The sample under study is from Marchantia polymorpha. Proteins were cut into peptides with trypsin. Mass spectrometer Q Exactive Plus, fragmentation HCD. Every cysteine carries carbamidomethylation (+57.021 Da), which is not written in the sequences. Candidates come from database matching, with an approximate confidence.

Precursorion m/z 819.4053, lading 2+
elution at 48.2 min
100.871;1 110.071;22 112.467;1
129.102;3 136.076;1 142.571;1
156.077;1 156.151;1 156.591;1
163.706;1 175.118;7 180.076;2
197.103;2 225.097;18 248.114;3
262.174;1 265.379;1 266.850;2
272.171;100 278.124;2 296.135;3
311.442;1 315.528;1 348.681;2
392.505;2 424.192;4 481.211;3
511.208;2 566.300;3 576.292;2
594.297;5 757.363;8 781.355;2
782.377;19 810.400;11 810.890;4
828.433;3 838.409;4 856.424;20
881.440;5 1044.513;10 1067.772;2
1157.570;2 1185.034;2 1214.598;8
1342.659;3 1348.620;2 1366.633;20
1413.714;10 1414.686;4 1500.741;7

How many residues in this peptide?
Peptide length = 15 residues.

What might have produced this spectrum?
1) HSAQGLYVPNSPDPR, probability 99%

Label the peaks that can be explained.
272.171 y2, 110.071 immonium H, 1366.633 b13, 856.424 b8, 782.377 y7, 225.097 b2, 810.400 parent-H2O 2+, 1044.513 y9, 1413.714 y13, 757.363 b7, 1214.598 y11, 1500.741 y14, 175.118 y1, 594.297 b6, 881.440 y8, 424.192 b4, 810.890 parent-NH3 2+, 838.409 b8-H2O, 1342.659 y12, 566.300 a6, 296.135 b3, 828.433 a8, 481.211 b5, 1348.620 b13-H2O, 278.124 b3-H2O, 576.292 b6-H2O, 197.103 a2, 136.076 immonium Y

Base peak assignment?
m/z 272.171 is assigned as y2, that is, the last 2 residues (PR), charge 1+.

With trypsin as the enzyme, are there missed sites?
Missed sites: 0.